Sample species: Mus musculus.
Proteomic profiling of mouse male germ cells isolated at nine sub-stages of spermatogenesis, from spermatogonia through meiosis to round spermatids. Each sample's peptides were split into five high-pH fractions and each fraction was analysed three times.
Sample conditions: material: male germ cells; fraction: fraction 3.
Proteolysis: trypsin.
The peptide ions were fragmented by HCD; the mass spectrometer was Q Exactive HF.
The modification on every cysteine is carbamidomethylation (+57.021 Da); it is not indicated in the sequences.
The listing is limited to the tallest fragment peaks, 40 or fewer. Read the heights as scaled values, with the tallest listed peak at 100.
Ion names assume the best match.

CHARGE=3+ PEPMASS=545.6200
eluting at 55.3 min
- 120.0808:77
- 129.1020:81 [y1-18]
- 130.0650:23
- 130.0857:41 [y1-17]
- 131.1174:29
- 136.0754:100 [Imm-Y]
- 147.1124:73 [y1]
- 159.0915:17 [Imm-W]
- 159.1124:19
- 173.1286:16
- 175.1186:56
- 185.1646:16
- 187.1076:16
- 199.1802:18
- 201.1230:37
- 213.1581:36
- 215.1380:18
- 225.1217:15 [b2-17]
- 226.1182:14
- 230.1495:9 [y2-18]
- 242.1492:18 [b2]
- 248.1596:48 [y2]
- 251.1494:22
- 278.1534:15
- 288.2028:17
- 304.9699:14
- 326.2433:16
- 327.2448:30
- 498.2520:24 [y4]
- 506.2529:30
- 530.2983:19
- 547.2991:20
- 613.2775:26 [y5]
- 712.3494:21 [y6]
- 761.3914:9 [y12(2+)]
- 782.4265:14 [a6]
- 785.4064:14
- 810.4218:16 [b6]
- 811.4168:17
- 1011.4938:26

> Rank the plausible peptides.
LQERPWLVDSYTK
Estimated confidence: almost certain, 99%